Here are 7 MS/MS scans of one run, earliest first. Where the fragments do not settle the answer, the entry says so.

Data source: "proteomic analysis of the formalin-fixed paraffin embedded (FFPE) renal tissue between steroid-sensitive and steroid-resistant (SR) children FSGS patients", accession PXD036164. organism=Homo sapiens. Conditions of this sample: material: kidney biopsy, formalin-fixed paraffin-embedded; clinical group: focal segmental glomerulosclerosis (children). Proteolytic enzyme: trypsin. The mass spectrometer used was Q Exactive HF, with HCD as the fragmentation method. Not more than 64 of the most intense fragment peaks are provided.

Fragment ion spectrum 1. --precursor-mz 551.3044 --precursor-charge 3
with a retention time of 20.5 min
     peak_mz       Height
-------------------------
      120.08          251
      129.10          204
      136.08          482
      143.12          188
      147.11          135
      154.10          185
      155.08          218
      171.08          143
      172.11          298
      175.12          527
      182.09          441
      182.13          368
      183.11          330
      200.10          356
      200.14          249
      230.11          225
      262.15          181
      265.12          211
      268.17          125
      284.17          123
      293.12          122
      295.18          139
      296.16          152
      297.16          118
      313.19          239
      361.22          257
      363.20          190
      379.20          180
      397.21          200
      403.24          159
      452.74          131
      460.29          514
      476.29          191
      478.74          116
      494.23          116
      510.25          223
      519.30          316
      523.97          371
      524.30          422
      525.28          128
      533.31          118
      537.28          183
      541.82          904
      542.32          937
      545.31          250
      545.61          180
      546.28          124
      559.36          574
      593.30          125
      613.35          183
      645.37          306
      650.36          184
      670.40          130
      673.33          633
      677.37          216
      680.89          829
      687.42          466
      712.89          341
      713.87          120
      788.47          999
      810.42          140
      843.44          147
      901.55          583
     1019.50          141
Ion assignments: y1 +R = 175.12 | y4 +AQY = 537.28 | y5 +L = 650.36 | y11++ = 677.37 | y12++ +A = 712.89 | y11-CH4SO++ = 645.37 | y12-CH4SO++ = 680.89 | a2 = 200.14 | parent-H2O+++ = 545.31 | immonium Y = 136.08
Candidate peptides:
  QVAGTM[Oxidation]K[Dimethyl]LELAQYR | 35%
  anything else | 65%

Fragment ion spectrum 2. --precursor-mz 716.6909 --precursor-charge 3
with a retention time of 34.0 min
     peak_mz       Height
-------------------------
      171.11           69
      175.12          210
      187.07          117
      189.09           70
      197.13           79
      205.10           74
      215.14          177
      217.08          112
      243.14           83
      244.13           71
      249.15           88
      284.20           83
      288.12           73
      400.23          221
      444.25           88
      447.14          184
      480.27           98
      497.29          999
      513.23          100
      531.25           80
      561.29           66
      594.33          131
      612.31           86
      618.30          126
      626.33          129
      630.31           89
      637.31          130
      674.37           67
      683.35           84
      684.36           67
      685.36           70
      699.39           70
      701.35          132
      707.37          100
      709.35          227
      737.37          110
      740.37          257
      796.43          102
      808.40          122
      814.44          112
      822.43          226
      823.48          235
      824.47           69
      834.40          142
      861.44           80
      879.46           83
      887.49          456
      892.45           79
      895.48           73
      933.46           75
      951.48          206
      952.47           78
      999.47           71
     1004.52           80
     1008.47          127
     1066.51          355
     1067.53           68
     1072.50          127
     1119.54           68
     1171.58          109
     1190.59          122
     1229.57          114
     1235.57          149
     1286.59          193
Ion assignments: y1 +R = 175.12 | y4 +PGA = 400.23 | y5 +P = 497.29 | y5++ = 249.15 | y6 +E = 626.33 | y7 +N = 740.37 | y10 +GQM[Oxidation] = 1072.50 | y11 +Y = 1235.57 | b2 +DA = 187.07 | b3 +T = 288.12 | b5 +SK[Formyl] = 531.25 | b6 +V = 630.31 | b7 +A = 701.35 | b8 +L = 814.44 | b5-H2O = 513.23 | b6-H2O = 612.31 | b7-H2O = 683.35 | b8-H2O = 796.43 | b9-H2O = 895.48 | internal-VAL = 284.20 | internal-TSK[Formyl]V = 444.25
Candidate peptides:
  DATSK[Formyl]VALVYGQM[Oxidation]NEPPGAR | 90%
Source protein: ATP synthase F(1) complex subunit beta, mitochondrial (ATP5F1B, P06576)

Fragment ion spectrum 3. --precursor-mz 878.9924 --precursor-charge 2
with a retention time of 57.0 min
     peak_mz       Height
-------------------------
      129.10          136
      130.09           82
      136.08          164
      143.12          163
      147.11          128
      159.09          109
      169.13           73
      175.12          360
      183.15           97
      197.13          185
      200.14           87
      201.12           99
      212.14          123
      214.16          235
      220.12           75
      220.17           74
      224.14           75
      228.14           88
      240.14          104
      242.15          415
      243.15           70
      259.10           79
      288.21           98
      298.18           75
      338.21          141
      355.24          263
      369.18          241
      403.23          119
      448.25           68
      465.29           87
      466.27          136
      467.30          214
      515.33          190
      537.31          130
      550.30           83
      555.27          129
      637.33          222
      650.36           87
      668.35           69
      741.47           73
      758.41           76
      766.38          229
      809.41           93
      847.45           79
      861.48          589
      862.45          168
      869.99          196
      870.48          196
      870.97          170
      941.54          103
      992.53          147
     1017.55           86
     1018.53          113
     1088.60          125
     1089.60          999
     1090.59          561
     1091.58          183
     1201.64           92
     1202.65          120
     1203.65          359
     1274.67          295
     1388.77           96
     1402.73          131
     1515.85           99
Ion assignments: none
Candidate peptides: none found

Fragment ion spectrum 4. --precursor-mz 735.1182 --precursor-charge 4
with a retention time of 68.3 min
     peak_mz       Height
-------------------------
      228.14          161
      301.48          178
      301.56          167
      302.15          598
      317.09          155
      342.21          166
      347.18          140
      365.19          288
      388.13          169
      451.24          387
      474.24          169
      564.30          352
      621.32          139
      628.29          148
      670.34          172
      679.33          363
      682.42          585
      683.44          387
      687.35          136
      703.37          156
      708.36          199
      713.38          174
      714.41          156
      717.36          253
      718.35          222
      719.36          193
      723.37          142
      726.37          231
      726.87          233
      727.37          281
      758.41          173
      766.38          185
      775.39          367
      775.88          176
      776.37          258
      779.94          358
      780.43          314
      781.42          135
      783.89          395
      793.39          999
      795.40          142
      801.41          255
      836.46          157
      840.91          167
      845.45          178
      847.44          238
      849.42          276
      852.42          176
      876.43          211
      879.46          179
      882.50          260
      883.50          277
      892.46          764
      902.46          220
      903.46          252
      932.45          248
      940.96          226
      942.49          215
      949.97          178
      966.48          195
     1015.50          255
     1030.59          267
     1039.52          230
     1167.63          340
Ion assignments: y3 +FER = 451.24 | y4 +I = 564.30 | y5 +D = 679.33 | y6 +N = 793.39 | y7 +V = 892.46 | y8 +F = 1039.52 | b2 +QV = 228.14 | b3 +H = 365.19 | b14++ = 719.36 | b16++ +IM[Oxidation] = 849.42 | b18++ +NS = 949.97 | y6-NH3 = 776.37 | b3-H2O = 347.18 | b16-NH3++ = 840.91 | b18-H2O++ = 940.96 | internal-MGI = 302.15
Candidate peptides:
  QVHPDTGISSK[Dimethyl]AMGIM[Oxidation]NSFVNDIFER | 15%
  QVHPDTGISSK[Dimethyl]AM[Oxidation]GIMNSFVNDIFER | 15%
  anything else | 70%
The peaks do not settle the modification site.

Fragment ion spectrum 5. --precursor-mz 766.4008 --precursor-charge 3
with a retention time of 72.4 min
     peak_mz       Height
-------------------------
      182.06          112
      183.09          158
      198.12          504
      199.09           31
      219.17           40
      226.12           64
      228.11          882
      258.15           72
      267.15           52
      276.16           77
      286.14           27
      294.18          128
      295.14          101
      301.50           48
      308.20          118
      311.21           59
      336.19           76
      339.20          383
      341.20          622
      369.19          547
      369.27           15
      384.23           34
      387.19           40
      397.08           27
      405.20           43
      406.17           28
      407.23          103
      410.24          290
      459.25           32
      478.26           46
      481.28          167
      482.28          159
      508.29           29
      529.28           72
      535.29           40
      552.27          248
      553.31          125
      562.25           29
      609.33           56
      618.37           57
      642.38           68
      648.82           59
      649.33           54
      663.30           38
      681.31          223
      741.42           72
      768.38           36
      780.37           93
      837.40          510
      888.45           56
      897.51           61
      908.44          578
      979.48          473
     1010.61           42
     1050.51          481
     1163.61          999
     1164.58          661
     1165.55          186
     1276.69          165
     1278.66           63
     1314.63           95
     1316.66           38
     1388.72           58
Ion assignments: y2 +EK = 276.16 | y3 +E = 405.20 | y4 +F = 552.27 | y5 +E = 681.31 | y6 +V = 780.37 | y7 +G = 837.40 | y8 +A = 908.44 | y9 +A = 979.48 | y10 +A = 1050.51 | y11 +L = 1163.61 | y12 +L = 1276.69 | b12 = 1388.72 | y2-H2O = 258.15 | y3-H2O = 387.19 | y5-H2O = 663.30 | internal-GVE = 286.14
Candidate peptides:
  GRM[Oxidation]ESTRWLLAAAGVEFEEK at M+1 | 90%
Source protein: Glutathione S-transferase A1 (GSTA1, P08263)

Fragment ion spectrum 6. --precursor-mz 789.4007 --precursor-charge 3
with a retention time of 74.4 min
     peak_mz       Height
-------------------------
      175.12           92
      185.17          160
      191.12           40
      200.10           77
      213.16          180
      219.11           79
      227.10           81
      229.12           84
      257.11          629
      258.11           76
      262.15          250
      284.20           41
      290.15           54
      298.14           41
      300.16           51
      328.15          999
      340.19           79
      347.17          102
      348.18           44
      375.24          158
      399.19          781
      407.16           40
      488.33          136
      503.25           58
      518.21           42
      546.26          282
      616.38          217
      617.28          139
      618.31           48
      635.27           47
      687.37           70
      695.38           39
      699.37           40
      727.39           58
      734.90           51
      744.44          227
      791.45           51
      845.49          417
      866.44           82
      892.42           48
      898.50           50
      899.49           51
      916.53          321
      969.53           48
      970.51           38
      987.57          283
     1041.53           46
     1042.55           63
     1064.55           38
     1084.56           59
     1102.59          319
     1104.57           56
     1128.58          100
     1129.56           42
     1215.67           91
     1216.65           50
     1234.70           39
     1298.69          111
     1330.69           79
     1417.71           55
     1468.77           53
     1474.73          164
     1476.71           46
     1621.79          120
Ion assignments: y1 +R = 175.12 | y2 +S = 262.15 | y3 +L = 375.24 | y4 +L = 488.33 | y5 +Q = 616.38 | y6 +Q = 744.44 | y7 +T = 845.49 | y8 +A = 916.53 | y9 +A = 987.57 | y10 +D = 1102.59 | y11 +L = 1215.67 | y12 +D = 1330.69 | b2 +[Formyl]-EV = 257.11 | b3 +A = 328.15 | b4 +A = 399.19 | b5 +F = 546.26 | b8 +AQF = 892.42 | y8-H2O = 898.50 | y8-NH3 = 899.49 | y16-H2O++ = 866.44 | a2 = 229.12 | a3 = 300.16 | internal-AF-CO = 191.12 | internal-AQ = 200.10 | internal-AF = 219.11 | internal-AAF = 290.15 | internal-FAQ = 347.17 | internal-FGSD = 407.16
Candidate peptides:
  [Formyl]-EVAAFAQFGSDLDAATQQLLSR | 90%
Source protein: ATP synthase F(1) complex subunit alpha, mitochondrial (ATP5F1A, P25705)

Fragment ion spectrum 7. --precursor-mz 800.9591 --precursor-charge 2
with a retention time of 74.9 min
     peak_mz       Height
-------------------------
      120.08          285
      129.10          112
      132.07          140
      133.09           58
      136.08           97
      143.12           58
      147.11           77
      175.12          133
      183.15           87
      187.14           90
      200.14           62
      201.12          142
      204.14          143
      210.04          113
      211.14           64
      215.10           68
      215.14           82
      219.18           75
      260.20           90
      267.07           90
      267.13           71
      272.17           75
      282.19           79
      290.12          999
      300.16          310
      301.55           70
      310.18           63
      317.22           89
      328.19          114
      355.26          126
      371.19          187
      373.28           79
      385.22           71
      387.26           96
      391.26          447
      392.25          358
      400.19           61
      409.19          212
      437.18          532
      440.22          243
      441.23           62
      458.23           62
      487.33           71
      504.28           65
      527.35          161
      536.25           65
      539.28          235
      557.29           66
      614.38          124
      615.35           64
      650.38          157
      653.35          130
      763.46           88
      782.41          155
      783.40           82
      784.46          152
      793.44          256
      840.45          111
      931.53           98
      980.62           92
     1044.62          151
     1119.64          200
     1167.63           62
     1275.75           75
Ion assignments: y1 +K = 147.11 | y2 +G = 204.14 | y3 +L = 317.22 | y5 +PI = 527.35 | y6 +S = 614.38 | y9 +M[Oxidation]GL = 931.53 | y10 +I = 1044.62 | b3 +[Formyl]-SAL = 300.16 | b4 +A = 371.19 | b6 +SV = 557.29 | y1-H2O = 129.10 | b5-H2O = 440.22 | b6-H2O = 539.28
Candidate peptides:
  [Formyl]-SALASVIM[Oxidation]GLSPILGK | 85%
  anything else | 15%
Source protein: Serine/threonine-protein phosphatase 2A 65 kDa regulatory subunit A alpha isoform (PPP2R1A, P30153)